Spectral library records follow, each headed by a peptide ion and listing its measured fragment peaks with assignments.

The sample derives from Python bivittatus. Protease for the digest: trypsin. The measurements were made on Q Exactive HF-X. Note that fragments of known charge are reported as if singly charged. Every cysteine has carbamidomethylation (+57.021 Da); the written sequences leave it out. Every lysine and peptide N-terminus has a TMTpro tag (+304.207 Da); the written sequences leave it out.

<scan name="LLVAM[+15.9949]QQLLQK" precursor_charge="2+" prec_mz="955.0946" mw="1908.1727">
<mass_to_charge>110.072 175.119 230.170 233.180 305.214 323.225 376.288 388.288 390.304 404.283 418.299 451.320 488.319 531.383 579.379 630.451 692.463 701.489 745.477 784.527 805.547 902.507 933.605 952.522 1040.644 1144.703 1153.727 1215.739 1217.726 1432.738 1504.747 1684.045 1687.053 1747.875 1748.040 1751.895 1760.127 1845.182 1909.179 2706.484</mass_to_charge>
<ab>13.0 24.7 34.4 20.5 61.5 16.3 27.3 20.5 22.3 60.9 73.8 74.4 22.6 60.2 37.0 54.6 32.8 33.1 17.0 13.4 20.0 19.0 12.9 35.1 15.5 12.7 15.7 22.8 13.1 28.9 58.9 52.7 33.5 15.3 20.3 36.9 12.8 100.0 43.3 15.4</ab>
<assignment>"" "" "" "" "tag ion" "" "" "" "a1" "" "b1" "y1" "" "b2" "y2" "b3" "y3" "b4" "" "b5-64" "y4" "" "y5" "" "b7-64" "y7-64" "b8-64" "y8-64" "b8" "" "" "" "" "" "" "" "" "" "prec" ""</assignment>
</scan>
Match confidence: 0.99